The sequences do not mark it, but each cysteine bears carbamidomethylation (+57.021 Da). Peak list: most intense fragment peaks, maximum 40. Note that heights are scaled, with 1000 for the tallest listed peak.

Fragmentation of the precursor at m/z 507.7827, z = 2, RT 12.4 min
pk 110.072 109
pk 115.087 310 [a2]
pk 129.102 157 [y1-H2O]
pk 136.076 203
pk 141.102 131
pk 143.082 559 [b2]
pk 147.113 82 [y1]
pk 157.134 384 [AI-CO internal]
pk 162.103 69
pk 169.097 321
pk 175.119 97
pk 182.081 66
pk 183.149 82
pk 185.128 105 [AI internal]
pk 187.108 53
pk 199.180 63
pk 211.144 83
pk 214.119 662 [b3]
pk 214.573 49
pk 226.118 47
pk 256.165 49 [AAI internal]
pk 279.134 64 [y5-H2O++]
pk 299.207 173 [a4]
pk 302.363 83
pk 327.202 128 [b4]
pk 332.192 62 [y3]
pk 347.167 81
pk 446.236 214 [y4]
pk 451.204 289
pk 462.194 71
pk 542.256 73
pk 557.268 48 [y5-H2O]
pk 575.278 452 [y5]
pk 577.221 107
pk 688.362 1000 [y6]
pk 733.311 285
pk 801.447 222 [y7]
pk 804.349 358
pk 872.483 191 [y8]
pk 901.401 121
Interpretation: AAAIIENNAK (prob. 99%)
Modified residues: none
Matched intensity: 63%
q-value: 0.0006
Order taken from the database: N8-A9

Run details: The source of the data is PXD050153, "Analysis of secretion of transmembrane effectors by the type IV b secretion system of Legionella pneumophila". Sample: Legionella pneumophila. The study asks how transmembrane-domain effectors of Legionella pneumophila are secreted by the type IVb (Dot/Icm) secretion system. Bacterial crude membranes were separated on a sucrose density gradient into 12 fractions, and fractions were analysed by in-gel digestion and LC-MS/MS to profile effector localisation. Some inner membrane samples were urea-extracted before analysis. Proteolysis was carried out with trypsin. MS/MS on Q Exactive, fragmentation by HCD.